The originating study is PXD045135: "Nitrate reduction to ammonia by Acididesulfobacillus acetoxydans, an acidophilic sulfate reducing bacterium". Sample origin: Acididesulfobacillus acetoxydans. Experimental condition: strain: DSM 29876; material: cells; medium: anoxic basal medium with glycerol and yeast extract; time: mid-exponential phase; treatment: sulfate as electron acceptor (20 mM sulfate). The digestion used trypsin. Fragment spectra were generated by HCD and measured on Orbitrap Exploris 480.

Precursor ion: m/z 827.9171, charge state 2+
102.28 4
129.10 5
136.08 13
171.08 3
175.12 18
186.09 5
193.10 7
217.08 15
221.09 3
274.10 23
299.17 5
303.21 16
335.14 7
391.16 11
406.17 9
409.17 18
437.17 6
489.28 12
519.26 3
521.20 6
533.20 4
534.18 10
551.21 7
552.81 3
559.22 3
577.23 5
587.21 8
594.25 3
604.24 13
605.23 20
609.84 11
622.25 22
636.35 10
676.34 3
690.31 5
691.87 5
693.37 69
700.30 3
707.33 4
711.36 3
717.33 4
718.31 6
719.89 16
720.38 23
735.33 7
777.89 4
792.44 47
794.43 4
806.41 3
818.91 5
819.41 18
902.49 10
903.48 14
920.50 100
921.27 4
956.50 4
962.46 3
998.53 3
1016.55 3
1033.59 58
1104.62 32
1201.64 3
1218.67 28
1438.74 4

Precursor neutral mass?
Result 1653.820 Da; calc: (m/z − 1.00728) × 2.

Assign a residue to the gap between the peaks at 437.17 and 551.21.
The gap is 114.04, which matches asparagine (N), residue mass 114.04.

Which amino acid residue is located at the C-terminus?
Arginine, R.

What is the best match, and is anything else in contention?
TDGYNAIQVGFGEKR
P(correct): 99%

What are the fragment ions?
136.08  imm. Y
175.12  y1
186.09  int NA
193.10  int GY-CO
217.08  b2
221.09  int GY
274.10  b3
299.17  int NAI
303.21  y2
335.14  int GYN
391.16  int GFGE
406.17  int GYNA
409.17  a4
437.17  b4
489.28  y4
533.20  b5-H2O
534.18  b5-NH3
551.21  b5
552.81  y10^2
594.25  a6
604.24  b6-H2O
605.23  b6-NH3
609.84  y11^2
622.25  b6
636.35  y5
693.37  y6
707.33  a7
717.33  b7-H2O
718.31  b7-NH3
735.33  b7
792.44  y7
818.91  p-H2O^2
819.41  p-NH3^2
902.49  y8-H2O
903.48  y8-NH3
920.50  y8
962.46  b9
1016.55  y9-NH3
1033.59  y9
1104.62  y10
1201.64  y11-NH3
1218.67  y11
1438.74  y13

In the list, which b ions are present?
b2, b3, b4, b5, b6, b7 and b9.

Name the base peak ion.
mz=920.50; ion=y8; description=the last 8 residues (QVGFGEKR), charge 1+

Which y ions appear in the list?
y1, y2, y4, y5, y6, y7, y8, y9, y10, y11 and y13.

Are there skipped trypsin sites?
Uncut after K14; total 1.